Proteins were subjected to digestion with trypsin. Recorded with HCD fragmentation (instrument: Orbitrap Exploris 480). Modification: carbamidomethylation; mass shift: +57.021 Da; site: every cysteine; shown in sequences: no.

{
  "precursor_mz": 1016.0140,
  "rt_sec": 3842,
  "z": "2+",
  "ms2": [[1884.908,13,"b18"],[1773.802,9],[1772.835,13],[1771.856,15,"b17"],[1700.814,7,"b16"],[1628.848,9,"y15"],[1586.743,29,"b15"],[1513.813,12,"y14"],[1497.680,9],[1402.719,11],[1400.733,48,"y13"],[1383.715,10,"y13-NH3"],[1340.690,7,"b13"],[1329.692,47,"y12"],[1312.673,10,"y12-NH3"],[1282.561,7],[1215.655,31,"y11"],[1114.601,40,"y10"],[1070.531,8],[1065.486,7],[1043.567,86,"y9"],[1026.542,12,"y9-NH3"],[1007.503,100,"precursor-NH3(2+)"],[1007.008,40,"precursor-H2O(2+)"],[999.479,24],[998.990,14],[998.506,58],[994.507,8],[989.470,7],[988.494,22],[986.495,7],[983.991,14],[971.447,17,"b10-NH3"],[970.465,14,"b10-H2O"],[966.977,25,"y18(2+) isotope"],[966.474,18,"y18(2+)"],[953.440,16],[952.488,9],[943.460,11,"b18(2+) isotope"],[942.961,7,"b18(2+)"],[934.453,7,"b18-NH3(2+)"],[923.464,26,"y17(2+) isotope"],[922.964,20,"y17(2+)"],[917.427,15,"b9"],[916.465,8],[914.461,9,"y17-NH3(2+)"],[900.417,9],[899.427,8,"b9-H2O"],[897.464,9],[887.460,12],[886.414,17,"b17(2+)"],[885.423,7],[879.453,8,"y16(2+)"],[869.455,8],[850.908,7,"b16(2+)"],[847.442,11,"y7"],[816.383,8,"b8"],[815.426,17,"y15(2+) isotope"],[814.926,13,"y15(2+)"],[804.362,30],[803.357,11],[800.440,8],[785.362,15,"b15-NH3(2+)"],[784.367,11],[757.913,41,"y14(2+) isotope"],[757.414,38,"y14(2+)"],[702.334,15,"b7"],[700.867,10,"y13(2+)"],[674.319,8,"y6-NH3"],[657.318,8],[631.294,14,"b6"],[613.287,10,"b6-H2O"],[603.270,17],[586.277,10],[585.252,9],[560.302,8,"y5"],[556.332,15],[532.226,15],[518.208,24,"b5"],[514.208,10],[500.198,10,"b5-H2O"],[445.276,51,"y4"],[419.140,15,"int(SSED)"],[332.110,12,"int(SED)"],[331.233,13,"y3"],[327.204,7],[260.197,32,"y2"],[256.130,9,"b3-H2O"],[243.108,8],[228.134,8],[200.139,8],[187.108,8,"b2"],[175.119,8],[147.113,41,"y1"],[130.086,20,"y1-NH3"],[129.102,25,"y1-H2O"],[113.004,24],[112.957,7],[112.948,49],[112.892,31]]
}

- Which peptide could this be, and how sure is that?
  VSSEDLANTAPVRMDNALK, probability 0.99

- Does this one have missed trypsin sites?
  Yes: after R13 (1 in all).

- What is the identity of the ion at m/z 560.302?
  m/z 560.302 is due to y5, that is, the last 5 residues (DNALK), charge 1+.